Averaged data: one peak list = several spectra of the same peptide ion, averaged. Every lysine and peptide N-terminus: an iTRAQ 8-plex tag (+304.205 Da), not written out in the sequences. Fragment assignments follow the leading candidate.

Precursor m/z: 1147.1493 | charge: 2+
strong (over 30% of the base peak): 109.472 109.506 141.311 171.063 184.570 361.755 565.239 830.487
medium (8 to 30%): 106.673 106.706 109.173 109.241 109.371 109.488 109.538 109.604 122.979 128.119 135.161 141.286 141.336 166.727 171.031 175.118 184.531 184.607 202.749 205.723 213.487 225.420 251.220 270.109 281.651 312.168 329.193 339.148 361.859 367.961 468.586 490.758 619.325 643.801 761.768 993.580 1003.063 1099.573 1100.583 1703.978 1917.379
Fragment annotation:
  175.118 y1
  312.168 y3-NH3
  329.193 y3
  619.325 y13-H2O^2+
  830.487 y8
  1099.573 y11
Peptide matches: {"KDWGVPGDLFGALPGR": "strong, 90%"}
PTMs: only the fixed ones
Elemental formula: C92[13C]14H165N27[15N]2O27
Monoisotopic mass: 2292.2840 Da
Bond coverage: 4 of 15
Source protein: Peroxiredoxin Q, chloroplastic (PRXQ, Q9LU86)
Taxon: Arabidopsis thaliana
Residues the ladder does not order: K1-V5, P6-D8, L9-L13, P14-G15

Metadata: The specimen is from Arabidopsis thaliana. Precursors were fragmented using HCD.